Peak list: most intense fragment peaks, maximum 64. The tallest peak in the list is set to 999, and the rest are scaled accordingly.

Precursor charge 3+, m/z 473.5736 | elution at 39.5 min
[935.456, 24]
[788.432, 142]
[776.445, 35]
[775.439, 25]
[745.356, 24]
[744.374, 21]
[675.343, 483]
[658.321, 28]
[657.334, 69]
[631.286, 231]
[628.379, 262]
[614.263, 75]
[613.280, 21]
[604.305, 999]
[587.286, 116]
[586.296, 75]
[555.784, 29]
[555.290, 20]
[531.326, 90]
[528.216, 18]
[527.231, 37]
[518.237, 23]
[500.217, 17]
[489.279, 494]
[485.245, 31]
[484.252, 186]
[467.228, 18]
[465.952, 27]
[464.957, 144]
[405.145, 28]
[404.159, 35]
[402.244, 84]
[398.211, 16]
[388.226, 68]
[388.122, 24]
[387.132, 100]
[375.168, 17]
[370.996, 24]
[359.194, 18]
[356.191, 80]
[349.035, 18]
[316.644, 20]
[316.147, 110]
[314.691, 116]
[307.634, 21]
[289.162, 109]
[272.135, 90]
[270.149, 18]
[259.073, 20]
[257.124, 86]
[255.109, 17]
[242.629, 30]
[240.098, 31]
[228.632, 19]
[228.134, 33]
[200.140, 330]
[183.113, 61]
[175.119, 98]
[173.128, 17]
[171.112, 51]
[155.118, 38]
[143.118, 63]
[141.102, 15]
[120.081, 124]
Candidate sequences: {"NIQQM[+15.9949]LADSINR": "99%"}
Modifications: oxidation on M5
Theoretical neutral mass: 1417.6984 Da
Error: +0.4 ppm
Matched intensity: 68%
Bonds covered: 10 of 11
Source protein: SH2 domain-containing protein 4A (SH2D4A, Q9H788)
Residues: 179-190
Order not fixed by the main ion series: N1-I2
Ion assignments:
175.119	y1 +R
289.162	y2 +N
402.244	y3 +I
489.279	y4 +S
604.305	y5 +D
675.343	y6 +A
788.432	y7 +L
935.456	y8 +M[+15.9949]
228.134	b2 +NI
356.191	b3 +Q
484.252	b4 +Q
631.286	b5 +M[+15.9949]
744.374	b6 +L
272.135	y2-NH3
586.296	y5-H2O
587.286	y5-NH3
657.334	y6-H2O
658.321	y6-NH3
467.228	b4-NH3
613.280	b5-H2O
614.263	b5-NH3
200.140	a2
257.124	QQ internal
404.159	QQM[+15.9949] internal

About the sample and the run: The sample is from Homo sapiens. Peptides were generated by digestion with trypsin. Fragmented by HCD.